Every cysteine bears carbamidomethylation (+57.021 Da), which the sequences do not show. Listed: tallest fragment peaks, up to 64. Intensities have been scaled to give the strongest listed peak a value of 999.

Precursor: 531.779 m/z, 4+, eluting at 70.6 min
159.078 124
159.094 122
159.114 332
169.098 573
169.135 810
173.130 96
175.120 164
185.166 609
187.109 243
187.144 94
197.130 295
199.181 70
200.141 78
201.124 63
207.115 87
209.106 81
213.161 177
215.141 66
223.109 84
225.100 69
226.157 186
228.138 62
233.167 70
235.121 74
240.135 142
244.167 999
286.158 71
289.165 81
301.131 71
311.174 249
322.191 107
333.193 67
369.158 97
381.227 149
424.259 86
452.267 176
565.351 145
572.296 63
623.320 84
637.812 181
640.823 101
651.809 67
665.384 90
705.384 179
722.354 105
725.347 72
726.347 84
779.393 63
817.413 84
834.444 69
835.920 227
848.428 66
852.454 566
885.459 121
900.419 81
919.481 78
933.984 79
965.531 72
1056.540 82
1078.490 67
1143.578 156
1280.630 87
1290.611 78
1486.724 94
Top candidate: VSAPVNLYHSHD(-h2o)AWLAHPK [85%]
Modifications: dehydration on D12
Elemental formula: C99H142N28O25
Monoisotopic mass: 2123.0701 Da
Intensity explained: 46%
Bond coverage: 14 of 18
Protein's organism: Bombyx mori
Order not fixed by the main ion series: V1-S2, N6-L7, A13-W14, P18-K19
Identified fragments: [(244.167, "y2"), (381.227, "y3"), (452.267, "y4"), (565.351, "y5"), (919.481, "y8"), (1056.540, "y9"), (1143.578, "y10"), (572.296, "y10^2"), (1280.630, "y11"), (640.823, "y11^2"), (722.354, "y12^2"), (835.920, "y14^2"), (885.459, "y15^2"), (933.984, "y16^2"), (187.109, "b2"), (651.809, "b12^2"), (226.157, "y2-H2O"), (169.098, "b2-H2O"), (240.135, "b3-H2O"), (159.114, "a2"), (311.174, "int PVN"), (322.191, "int LAH"), (424.259, "int PVNL"), (159.094, "imm. W")]

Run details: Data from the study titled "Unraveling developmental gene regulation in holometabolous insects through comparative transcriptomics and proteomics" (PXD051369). The sample was sourced from Bombyx mori. The sample: material: whole animal; time: egg, freshly laid (white); stage: egg. Proteins were cut into peptides with trypsin. The mass spectrometer used was Orbitrap Exploris 480, with HCD as the fragmentation method.